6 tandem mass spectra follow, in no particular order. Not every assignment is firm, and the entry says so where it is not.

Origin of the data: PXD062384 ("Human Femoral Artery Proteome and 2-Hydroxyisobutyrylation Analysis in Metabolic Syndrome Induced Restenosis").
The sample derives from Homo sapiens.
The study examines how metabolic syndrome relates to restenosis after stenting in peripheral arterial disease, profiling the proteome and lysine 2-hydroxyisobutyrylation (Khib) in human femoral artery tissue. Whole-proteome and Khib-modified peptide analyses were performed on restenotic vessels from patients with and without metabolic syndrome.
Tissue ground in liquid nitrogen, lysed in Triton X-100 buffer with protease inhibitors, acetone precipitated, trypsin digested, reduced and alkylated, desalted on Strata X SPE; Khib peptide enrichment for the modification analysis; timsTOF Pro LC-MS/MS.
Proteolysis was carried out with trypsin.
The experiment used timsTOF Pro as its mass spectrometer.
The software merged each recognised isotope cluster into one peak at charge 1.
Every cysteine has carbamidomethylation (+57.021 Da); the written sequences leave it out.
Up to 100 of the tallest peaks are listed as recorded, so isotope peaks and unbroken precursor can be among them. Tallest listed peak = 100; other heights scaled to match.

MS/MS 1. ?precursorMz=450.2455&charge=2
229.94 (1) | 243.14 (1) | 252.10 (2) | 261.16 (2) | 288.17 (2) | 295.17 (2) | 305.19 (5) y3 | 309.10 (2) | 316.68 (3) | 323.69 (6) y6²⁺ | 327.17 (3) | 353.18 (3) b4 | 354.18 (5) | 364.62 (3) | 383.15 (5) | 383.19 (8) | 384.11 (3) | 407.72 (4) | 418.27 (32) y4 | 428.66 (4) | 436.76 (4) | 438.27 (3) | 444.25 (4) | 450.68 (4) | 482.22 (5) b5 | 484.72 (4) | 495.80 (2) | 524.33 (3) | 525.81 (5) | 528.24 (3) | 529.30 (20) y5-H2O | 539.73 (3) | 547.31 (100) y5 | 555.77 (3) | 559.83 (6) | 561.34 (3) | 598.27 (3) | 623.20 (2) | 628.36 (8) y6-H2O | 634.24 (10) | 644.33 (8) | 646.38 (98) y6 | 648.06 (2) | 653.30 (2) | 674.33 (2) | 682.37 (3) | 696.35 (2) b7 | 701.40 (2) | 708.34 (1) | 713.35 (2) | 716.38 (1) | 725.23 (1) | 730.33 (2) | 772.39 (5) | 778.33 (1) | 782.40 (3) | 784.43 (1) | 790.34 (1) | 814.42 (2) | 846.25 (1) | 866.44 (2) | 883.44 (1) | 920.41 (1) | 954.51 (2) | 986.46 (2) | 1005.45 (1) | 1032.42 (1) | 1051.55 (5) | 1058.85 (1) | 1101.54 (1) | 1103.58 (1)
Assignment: D(-h2o)GVVEITGK
Conf.: fairly confident

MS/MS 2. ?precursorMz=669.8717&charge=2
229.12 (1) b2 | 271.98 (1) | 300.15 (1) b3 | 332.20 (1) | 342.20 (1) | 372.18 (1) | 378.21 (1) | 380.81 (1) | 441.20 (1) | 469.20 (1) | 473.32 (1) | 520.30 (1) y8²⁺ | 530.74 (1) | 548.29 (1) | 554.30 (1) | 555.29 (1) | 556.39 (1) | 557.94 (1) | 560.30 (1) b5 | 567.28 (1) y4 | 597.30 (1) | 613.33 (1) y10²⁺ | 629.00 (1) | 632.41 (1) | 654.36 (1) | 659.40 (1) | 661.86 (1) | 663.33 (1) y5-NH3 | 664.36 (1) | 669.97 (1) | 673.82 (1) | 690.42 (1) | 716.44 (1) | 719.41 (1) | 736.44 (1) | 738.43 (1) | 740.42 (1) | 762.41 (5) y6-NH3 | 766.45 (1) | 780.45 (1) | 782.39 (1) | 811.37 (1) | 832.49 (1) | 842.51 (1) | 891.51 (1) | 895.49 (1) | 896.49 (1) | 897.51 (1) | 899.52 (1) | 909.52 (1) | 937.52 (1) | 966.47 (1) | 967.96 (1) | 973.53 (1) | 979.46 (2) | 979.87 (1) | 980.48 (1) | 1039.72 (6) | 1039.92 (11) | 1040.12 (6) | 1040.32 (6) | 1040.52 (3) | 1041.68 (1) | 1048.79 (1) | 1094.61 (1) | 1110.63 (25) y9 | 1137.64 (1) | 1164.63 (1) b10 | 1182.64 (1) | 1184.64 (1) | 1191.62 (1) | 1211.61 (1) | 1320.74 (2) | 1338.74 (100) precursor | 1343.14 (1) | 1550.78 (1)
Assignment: LDAFLVLEQLR, carrying a sodium ion in place of a proton (+21.982 Da) at an undetermined site
Conf.: tentative

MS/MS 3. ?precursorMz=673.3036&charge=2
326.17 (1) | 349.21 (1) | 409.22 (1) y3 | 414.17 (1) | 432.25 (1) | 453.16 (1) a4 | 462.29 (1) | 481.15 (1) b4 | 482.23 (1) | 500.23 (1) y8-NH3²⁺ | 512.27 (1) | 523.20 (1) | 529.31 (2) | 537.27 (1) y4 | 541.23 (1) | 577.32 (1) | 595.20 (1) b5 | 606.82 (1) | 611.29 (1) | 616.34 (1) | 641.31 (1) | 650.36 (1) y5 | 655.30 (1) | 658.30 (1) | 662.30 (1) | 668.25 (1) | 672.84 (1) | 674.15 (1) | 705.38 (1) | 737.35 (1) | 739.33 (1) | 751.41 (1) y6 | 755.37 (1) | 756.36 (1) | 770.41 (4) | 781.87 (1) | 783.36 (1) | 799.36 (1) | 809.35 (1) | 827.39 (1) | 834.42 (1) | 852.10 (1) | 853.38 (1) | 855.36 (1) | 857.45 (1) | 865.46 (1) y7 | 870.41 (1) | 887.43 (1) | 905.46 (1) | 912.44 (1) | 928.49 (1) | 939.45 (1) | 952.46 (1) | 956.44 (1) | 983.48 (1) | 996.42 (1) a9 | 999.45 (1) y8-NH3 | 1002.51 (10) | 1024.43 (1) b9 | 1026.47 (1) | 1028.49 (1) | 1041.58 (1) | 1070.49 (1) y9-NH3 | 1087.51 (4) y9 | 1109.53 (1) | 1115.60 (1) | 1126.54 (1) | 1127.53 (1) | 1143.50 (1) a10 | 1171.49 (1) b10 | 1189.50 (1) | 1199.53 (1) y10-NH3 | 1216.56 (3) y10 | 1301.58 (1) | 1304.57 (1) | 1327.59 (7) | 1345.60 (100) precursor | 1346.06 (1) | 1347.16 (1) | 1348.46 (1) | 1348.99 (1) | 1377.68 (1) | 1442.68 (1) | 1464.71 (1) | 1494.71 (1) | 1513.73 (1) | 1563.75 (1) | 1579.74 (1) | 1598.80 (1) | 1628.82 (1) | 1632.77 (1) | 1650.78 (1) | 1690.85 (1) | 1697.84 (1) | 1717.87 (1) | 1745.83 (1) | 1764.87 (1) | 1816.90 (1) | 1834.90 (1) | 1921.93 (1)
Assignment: EEAENTLQSFR with a sodium ion in place of a proton (+21.982 Da); the site is not settled
Conf.: tentative

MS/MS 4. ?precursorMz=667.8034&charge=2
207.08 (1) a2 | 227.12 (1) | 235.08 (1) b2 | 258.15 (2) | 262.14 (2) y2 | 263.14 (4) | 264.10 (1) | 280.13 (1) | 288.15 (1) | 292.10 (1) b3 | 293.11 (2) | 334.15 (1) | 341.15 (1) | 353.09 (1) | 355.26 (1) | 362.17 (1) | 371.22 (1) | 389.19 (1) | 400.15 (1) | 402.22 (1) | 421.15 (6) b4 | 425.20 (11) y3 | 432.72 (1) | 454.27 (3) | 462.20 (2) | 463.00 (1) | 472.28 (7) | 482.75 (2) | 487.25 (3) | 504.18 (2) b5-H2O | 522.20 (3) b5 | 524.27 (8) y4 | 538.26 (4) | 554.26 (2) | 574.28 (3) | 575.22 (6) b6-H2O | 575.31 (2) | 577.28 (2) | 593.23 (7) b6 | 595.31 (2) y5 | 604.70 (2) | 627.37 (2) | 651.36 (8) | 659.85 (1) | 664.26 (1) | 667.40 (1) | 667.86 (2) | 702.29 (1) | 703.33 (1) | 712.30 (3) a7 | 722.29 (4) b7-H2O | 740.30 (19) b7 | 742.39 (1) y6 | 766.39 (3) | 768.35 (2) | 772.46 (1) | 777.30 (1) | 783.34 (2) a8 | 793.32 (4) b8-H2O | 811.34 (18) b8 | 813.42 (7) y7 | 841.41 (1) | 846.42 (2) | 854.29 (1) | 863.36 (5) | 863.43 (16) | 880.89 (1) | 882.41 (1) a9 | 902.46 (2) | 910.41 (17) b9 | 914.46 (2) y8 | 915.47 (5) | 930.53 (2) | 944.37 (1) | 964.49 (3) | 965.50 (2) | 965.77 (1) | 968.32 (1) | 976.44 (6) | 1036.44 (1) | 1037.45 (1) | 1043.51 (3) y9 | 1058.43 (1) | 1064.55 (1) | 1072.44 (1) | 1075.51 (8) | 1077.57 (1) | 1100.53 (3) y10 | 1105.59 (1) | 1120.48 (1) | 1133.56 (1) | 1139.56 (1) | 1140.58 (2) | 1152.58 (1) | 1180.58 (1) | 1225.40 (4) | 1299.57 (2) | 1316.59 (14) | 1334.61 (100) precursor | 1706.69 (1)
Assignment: D(-h2o)HGETAFAVYDK
Conf.: fairly confident

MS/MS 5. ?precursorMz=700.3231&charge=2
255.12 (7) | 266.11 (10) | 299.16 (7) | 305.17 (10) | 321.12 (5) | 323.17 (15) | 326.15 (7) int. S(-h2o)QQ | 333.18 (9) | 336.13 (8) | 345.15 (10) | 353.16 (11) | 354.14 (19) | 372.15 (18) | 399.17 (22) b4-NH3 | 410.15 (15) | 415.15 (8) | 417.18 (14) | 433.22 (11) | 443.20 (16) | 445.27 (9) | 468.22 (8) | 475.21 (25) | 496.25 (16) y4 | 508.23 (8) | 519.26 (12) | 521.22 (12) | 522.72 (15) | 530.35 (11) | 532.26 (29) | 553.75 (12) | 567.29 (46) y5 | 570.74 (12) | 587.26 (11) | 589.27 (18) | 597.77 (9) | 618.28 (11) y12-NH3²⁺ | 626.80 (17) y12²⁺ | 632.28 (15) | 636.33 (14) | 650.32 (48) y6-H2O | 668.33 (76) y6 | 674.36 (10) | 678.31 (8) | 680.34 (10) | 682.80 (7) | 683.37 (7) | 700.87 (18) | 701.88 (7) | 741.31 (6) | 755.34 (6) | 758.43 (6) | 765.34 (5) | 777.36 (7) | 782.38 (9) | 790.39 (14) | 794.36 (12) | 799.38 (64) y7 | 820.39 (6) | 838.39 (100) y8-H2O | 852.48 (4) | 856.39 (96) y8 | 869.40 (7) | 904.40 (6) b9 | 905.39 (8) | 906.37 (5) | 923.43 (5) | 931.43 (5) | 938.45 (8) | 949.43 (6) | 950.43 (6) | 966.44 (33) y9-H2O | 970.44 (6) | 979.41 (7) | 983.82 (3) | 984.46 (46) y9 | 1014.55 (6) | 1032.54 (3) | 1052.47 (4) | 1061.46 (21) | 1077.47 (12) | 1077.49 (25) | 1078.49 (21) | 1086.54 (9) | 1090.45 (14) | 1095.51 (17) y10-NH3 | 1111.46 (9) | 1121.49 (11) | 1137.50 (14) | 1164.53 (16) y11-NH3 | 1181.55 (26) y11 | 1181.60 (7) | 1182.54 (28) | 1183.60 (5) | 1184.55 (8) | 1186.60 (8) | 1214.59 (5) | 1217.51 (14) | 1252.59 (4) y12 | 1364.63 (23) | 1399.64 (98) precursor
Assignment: FAS(-h2o)QQGMTAYGTR
Conf.: leaning
Competing matches: FASQQGMT(-h2o)AYGTR (doubtful)

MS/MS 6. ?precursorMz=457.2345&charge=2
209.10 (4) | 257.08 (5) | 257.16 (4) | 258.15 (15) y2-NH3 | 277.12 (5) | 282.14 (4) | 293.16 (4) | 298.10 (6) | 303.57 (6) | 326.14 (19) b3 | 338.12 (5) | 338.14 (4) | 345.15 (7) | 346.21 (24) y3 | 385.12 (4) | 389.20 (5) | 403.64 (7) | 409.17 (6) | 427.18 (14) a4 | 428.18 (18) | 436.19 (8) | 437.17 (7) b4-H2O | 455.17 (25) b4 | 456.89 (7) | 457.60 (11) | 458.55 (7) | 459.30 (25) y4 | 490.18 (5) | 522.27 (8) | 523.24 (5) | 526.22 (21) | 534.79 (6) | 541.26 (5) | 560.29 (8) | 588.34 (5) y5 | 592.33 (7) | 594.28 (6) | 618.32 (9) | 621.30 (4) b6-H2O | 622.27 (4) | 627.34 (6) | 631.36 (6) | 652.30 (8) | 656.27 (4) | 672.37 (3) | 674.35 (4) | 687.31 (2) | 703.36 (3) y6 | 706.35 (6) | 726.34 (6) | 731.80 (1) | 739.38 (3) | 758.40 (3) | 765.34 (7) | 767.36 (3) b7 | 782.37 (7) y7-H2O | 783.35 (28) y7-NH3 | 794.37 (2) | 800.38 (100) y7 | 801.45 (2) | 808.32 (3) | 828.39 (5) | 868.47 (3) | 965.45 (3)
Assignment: LD(-h2o)DEIAQK
Conf.: fairly confident
Competing matches: LDD(-h2o)EIAQK (doubtful)